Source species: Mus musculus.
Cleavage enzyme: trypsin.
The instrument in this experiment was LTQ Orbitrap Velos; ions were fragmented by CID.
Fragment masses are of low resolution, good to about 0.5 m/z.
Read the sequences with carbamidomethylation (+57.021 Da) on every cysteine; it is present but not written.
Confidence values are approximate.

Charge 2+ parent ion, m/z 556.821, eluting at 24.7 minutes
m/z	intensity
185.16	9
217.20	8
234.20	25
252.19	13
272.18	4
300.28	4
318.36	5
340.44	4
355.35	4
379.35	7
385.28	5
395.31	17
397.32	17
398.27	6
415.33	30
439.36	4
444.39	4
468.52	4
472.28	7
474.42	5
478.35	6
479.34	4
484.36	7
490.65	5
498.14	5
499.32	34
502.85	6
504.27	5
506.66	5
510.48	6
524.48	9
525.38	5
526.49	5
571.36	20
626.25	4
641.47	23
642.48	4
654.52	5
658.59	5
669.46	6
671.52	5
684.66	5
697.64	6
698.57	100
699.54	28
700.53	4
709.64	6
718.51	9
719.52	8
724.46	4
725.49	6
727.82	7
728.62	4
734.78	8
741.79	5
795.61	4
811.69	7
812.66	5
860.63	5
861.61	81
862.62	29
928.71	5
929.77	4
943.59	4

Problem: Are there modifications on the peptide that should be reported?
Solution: Yes, it is modified: a heavy SILAC label on K2 and a heavy SILAC label on R9.

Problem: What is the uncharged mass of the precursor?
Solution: Neutral mass = 2 × (m/z − 1.00728) = 1111.627 Da.

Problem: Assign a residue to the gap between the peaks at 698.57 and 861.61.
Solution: The gap amounts to 163.04; the matching residue is tyrosine (Y) at residue mass 163.06.

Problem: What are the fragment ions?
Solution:
185.16  y1 +R(+10.01)
395.31  y3 +PL
641.47  y5 +VF
698.57  y6 +G
861.61  y7 +Y
499.32  y8 2+ +K(+8.01)
252.19  b2 +DK(+8.01)
415.33  b3 +Y
472.28  b4 +G
571.36  b5 +V
718.51  b6 +F
928.71  b8 +PL
234.20  b2-H2O
397.32  b3-H2O
642.48  y5 iso1
699.54  y6 iso1
862.62  y7 iso1

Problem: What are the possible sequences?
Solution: DK(+8.01)YGVFPLR(+10.01)
Reliability: 99%

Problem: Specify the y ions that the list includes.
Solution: y1, y3, y5, y6, y7 and y8.

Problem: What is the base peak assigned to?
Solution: m/z 698.57 is due to y6, that is, the last 6 residues (GVFPLR), charge 1+.

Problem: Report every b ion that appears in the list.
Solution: b2, b3, b4, b5, b6 and b8.